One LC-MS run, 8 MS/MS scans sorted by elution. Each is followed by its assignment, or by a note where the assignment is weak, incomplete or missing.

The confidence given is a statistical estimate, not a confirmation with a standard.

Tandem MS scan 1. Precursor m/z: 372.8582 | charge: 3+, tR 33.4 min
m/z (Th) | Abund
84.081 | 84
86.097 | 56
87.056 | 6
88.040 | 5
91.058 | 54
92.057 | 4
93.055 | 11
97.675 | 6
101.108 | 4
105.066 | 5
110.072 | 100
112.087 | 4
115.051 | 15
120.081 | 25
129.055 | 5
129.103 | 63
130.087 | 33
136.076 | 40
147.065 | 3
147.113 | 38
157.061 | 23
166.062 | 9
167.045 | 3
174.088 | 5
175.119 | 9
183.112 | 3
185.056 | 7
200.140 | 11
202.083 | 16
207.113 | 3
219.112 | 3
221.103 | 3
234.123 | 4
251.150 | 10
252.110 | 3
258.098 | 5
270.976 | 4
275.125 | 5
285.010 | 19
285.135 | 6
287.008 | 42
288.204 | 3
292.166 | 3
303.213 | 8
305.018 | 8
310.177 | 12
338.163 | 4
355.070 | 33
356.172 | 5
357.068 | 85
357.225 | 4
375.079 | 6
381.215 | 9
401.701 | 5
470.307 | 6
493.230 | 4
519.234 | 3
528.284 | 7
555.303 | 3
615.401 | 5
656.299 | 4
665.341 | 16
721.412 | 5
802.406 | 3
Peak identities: 147.113 (y1), 310.177 (y2), 381.215 (y3), 528.284 (y4), 665.341 (y5), 802.406 (y6), 401.701 (y6^2+), 202.083 (b2), 129.103 (y1-H2O), 130.087 (y1-NH3), 292.166 (y2-H2O), 185.056 (b2-NH3), 174.088 (a2), 356.172 (int HFA), 493.230 (int HHFA), 519.234 (int HFAY), 84.081 (immonium K-NH3), 86.097 (immonium L/I), 87.056 (immonium N), 101.108 (immonium K), 110.072 (immonium H), 120.081 (immonium F), 136.076 (immonium Y)
Possible sequences: {"SNIHHFAYK": "99%"}

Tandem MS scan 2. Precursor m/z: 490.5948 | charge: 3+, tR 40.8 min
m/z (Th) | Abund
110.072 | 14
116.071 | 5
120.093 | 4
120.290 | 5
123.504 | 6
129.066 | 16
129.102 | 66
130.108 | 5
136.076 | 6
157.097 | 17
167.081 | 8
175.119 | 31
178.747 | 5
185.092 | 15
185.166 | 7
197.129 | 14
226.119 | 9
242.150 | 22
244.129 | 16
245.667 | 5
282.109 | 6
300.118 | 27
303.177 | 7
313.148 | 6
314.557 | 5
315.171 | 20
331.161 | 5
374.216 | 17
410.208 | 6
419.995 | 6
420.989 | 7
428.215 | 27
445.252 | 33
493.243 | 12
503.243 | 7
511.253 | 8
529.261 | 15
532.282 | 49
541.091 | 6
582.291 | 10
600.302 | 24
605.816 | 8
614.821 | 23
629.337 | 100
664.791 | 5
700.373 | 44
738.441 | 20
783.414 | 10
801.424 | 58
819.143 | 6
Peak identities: 175.119 (y1), 303.177 (y2), 374.216 (y3), 445.252 (y4), 532.282 (y5), 629.337 (y6), 315.171 (y6^2+), 700.373 (y7), 801.424 (y8), 614.821 (y12^2+), 129.066 (b2), 242.150 (b3), 783.414 (y8-H2O), 605.816 (y12-H2O^2+), 157.097 (int PS-CO), 167.081 (int PS-H2O), 185.092 (int PS), 244.129 (int DK), 282.109 (int PSD-H2O), 300.118 (int PSD), 313.148 (int SDK-H2O), 331.161 (int SDK), 428.215 (int PSDK), 529.261 (int PSDKT), 600.302 (int PSDKTA)
Possible sequences: {"GALPSDKTAPSAAQR": "99%"}

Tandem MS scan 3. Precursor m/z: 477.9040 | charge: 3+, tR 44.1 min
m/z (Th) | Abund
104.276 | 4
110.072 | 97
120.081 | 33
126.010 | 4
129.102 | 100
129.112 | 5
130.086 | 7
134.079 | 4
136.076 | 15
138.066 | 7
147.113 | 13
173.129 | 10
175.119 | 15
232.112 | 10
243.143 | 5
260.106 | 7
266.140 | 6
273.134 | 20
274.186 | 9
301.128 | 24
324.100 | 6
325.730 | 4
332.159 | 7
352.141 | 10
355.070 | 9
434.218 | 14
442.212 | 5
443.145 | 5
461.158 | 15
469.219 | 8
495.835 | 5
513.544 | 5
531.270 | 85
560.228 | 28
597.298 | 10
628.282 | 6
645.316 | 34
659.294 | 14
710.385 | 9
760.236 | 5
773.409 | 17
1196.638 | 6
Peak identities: 175.119 (y1), 274.186 (y2), 434.218 (y3), 531.270 (y4), 266.140 (y4^2+), 645.316 (y5), 773.409 (y6), 301.128 (b2), 461.158 (b3), 560.228 (b4), 659.294 (b5), 628.282 (y5-NH3), 443.145 (b3-H2O), 442.212 (b7-H2O^2+), 273.134 (a2), 232.112 (int C[Carbamidomethyl]V-CO), 243.143 (int KN), 260.106 (int C[Carbamidomethyl]V), 324.100 (int YC[Carbamidomethyl]), 110.072 (immonium H), 129.112 (immonium R), 136.076 (immonium Y)
Possible sequences: {"HYC[Carbamidomethyl]VVKNPC[Carbamidomethyl]VR": "99%"}

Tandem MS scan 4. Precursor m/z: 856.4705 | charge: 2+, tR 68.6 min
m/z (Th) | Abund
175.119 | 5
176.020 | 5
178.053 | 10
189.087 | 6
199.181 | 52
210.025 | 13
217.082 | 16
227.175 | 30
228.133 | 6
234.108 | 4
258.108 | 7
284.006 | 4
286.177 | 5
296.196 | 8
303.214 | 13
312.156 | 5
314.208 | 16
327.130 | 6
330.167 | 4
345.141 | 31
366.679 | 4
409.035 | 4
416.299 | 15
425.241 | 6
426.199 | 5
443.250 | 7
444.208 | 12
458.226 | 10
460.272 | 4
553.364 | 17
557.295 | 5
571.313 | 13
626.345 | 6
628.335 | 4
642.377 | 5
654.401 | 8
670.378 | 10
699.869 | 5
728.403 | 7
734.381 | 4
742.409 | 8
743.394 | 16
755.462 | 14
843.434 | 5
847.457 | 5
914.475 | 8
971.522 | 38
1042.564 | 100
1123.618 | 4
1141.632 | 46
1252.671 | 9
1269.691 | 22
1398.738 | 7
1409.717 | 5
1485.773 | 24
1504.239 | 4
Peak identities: 303.214 (y2), 416.299 (y3), 553.364 (y4), 654.401 (y5), 755.462 (y6), 971.522 (y8), 1042.564 (y9), 1141.632 (y10), 1269.691 (y11), 1398.738 (y12), 699.869 (y12^2+), 1485.773 (y13), 743.394 (y13^2+), 227.175 (b2), 314.208 (b3), 443.250 (b4), 571.313 (b5), 670.378 (b6), 1409.717 (b13), 1123.618 (y10-H2O), 1252.671 (y11-NH3), 626.345 (y11-H2O^2+), 734.381 (y13-H2O^2+), 296.196 (b3-H2O), 425.241 (b4-H2O), 199.181 (a2), 847.457 (prec-H2O^2+), 189.087 (int SE-CO), 217.082 (int SE), 228.133 (int QV), 258.108 (int EQ), 312.156 (int LSE-H2O), 327.130 (int SEQ-H2O), 330.167 (int LSE), 345.141 (int SEQ), 444.208 (int SEQV), 458.226 (int LSEQ)
Possible sequences: {"LLSEQVADTTTHLRK": "99%"}

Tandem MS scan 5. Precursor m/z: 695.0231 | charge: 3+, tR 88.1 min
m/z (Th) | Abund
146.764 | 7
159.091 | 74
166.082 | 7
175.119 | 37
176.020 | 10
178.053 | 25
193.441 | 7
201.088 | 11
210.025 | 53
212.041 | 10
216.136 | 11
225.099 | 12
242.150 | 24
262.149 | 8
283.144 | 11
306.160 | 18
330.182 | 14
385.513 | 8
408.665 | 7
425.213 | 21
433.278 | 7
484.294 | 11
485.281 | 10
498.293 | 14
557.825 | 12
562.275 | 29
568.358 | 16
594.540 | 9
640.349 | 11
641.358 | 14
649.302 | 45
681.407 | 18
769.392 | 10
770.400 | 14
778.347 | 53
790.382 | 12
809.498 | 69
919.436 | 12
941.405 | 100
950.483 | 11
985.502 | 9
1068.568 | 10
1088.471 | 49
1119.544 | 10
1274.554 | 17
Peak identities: 175.119 (y1), 262.149 (y2), 425.213 (y3), 562.275 (y4), 649.302 (y5), 778.347 (y6), 941.405 (y7), 1088.471 (y8), 1274.554 (y9), 242.150 (b2), 485.281 (b4), 681.407 (b6), 809.498 (b7), 498.293 (b8^2+), 225.099 (int SH), 159.091 (immonium W)
Possible sequences: {"IQSRPVKWFYESHYSR": "99%"}

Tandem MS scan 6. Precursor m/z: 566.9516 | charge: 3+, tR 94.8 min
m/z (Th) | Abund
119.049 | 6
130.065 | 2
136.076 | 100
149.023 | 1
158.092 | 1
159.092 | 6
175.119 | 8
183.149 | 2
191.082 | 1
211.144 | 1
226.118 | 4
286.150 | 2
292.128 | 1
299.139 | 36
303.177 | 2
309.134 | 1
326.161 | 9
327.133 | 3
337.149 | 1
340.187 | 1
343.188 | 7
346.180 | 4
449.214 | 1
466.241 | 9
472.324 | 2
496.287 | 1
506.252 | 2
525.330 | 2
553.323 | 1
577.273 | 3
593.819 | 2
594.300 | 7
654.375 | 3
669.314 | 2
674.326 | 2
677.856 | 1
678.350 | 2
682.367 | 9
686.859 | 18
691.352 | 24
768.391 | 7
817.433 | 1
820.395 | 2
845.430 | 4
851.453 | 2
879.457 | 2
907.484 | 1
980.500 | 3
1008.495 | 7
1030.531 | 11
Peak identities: 175.119 (y1), 303.177 (y2), 466.241 (y3), 594.300 (y4), 691.352 (y5), 346.180 (y5^2+), 820.395 (y6), 1030.531 (y8), 593.819 (y9^2+), 686.859 (y10^2+), 768.391 (y11^2+), 327.133 (b2), 669.314 (b4), 879.457 (b6), 1008.495 (b7), 158.092 (y1-NH3), 286.150 (y2-NH3), 449.214 (y3-NH3), 577.273 (y4-NH3), 674.326 (y5-NH3), 677.856 (y10-H2O^2+), 678.350 (y10-NH3^2+), 299.139 (a2), 851.453 (a6), 980.500 (a7), 183.149 (int PI-CO), 211.144 (int PI), 226.118 (int PQ), 292.128 (int QY), 340.187 (int PIE), 343.188 (int WR), 496.287 (int RPIE), 506.252 (int YWR), 553.323 (int WRPI), 136.076 (immonium Y), 159.092 (immonium W)
Possible sequences: {"YYWRPIEPQYQR": "99%"}

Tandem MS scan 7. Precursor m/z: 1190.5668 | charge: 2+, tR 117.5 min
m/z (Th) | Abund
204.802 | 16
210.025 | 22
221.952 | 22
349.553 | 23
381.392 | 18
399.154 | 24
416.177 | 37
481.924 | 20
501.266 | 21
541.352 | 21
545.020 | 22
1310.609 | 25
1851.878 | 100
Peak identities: 1310.609 (y12), 1851.878 (y18), 416.177 (b4), 399.154 (b4-NH3)
Possible sequences: {"QSEALPQGTSASDESIGAYLAER": "60%"}

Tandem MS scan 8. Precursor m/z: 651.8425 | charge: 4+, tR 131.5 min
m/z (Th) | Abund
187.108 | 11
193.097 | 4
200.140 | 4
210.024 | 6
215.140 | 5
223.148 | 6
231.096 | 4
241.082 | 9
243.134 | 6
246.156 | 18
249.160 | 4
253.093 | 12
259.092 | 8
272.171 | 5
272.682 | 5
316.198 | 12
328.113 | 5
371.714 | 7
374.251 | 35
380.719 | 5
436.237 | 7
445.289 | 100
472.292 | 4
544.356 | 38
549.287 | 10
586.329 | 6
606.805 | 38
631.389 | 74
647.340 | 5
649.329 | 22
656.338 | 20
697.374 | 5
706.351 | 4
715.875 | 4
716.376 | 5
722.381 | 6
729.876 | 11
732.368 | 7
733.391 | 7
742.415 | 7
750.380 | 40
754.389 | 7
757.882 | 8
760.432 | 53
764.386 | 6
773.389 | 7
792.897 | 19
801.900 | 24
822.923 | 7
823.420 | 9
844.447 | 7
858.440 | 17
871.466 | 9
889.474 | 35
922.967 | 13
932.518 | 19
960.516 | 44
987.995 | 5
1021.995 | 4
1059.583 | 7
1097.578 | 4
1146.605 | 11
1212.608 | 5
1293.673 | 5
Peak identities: 246.156 (y2), 374.251 (y3), 445.289 (y4), 223.148 (y4^2+), 544.356 (y5), 272.682 (y5^2+), 631.389 (y6), 316.198 (y6^2+), 760.432 (y7), 380.719 (y7^2+), 889.474 (y8), 1059.583 (y10), 1146.605 (y11), 1293.673 (y12), 647.340 (y12^2+), 754.389 (y14^2+), 822.923 (y15^2+), 649.329 (b5), 750.380 (b6), 960.516 (b8), 1097.578 (b9), 549.287 (b9^2+), 1212.608 (b10), 606.805 (b10^2+), 656.338 (b11^2+), 729.876 (b12^2+), 773.389 (b13^2+), 801.900 (b14^2+), 858.440 (b15^2+), 922.967 (b16^2+), 742.415 (y7-H2O), 371.714 (y7-H2O^2+), 871.466 (y8-H2O), 436.237 (y8-H2O^2+), 732.368 (b6-H2O), 764.386 (b13-H2O^2+), 792.897 (b14-H2O^2+), 1021.995 (b18-H2O^2+), 722.381 (a6), 932.518 (a8), 187.108 (int SV), 200.140 (int AK), 215.140 (int LE-CO), 231.096 (int ET), 241.082 (int EE-H2O), 243.134 (int LE), 253.093 (int HD), 259.092 (int EE), 823.420 (y15^2+ isotope)
Possible sequences: {"RLYSETPLHDVFSGLEESVAKAR": "99%"}

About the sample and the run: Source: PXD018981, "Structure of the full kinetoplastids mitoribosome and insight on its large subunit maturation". The study's record names Leishmania tarentolae and Trypanosoma cruzi cruzi. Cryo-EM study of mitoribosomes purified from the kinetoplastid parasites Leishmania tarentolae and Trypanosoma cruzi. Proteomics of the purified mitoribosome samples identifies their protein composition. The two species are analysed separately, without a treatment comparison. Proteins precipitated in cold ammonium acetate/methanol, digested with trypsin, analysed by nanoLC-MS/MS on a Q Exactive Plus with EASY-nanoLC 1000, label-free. Proteolysis was carried out with trypsin. Fragmentation was carried out by HCD.